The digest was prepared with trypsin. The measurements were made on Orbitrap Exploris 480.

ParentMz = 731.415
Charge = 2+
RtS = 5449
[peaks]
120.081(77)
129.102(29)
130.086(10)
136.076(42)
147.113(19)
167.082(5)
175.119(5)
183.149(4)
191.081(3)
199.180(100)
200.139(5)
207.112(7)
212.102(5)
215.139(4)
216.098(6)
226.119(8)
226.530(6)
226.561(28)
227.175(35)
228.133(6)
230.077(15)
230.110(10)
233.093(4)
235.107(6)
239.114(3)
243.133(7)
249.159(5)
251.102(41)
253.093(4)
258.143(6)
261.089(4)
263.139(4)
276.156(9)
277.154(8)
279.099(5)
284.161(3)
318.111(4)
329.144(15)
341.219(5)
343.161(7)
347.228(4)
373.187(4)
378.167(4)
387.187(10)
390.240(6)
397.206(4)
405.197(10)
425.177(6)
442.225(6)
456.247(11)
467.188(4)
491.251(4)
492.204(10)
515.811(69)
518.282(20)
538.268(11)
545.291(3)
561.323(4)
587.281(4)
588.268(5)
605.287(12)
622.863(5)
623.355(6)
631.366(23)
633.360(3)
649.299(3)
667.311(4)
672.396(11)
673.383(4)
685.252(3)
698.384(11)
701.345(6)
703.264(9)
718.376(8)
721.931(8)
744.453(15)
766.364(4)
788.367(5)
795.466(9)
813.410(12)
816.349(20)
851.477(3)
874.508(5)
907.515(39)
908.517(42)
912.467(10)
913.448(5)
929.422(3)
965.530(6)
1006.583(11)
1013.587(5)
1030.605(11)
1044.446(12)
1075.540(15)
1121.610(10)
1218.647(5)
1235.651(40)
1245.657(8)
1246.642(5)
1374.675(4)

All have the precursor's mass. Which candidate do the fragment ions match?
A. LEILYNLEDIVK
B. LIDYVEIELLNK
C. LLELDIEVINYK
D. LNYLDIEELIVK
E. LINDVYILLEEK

E

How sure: confident, 99%
Annotated peaks: y1-H2O+ = 129.10, y1-NH3+ = 130.09, Imm-Y = 136.08, y1+ = 147.11, a2+ = 199.18, b2+ = 227.18, y2-H2O+ = 258.14, y2+ = 276.16, NDV internal = 329.14, b3+ = 341.22, IND internal = 343.16, DVY internal = 378.17, y3-H2O+ = 387.19, YIL internal = 390.24, y3+ = 405.20, b4+ = 456.25, DVYI internal = 491.25, y4+ = 518.28, y5+ = 631.37, b6-NH3+ = 701.35, b6+ = 718.38, y6+ = 744.45, y7+ = 907.52, y7+ isotope = 908.52, y8+ = 1006.58, y9+ = 1121.61, y10+ = 1235.65